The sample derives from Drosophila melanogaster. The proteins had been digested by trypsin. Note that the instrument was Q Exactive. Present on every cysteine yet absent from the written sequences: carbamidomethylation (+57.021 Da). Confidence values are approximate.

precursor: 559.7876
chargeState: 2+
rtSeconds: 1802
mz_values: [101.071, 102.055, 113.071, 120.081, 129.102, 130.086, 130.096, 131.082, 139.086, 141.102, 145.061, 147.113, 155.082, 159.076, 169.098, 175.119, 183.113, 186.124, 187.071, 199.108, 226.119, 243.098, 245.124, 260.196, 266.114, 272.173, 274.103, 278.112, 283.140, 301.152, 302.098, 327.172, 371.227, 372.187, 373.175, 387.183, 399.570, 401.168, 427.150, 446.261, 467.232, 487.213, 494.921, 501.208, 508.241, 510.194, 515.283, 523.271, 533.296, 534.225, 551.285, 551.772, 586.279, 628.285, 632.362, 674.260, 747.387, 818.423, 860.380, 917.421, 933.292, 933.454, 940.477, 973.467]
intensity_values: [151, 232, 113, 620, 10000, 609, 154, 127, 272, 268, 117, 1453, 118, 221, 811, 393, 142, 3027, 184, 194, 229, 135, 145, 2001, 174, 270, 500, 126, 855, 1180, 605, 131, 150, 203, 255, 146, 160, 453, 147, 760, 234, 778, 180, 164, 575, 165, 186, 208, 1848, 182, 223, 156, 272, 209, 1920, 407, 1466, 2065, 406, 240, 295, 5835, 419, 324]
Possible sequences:
1) GKDADVSGELK: high
PTMs: none
Formula: C46H79N13O19
Mass error: -0.8 ppm
Matched intensity: 82%
Measured neutral mass: 1117.561 Da
Residues the ladder does not order: G1-K2, G8-E9
Peak assignments: y(1) = 147.113, y(2) = 260.196, y(4) = 446.261, y(5) = 533.296, y(6) = 632.362, y(7) = 747.387, y(8) = 818.423, y(9) = 933.454, y(9)^2 = 467.232, b(2) = 186.124, b(3) = 301.152, b(4) = 372.187, b(5) = 487.213, b(6) = 586.279, y(1)-H2O = 129.102, y(1)-NH3 = 130.086, y(3)-H2O = 371.227, y(5)-H2O = 515.283, b(2)-NH3 = 169.098, b(3)-H2O = 283.140, precursor-NH3^2 = 551.285, int(SG) = 145.061, int(DA-CO) = 159.076, int(DA) = 187.071, int(SGE) = 274.103, int(DAD) = 302.098, int(DADV) = 401.168, imm(E) = 102.055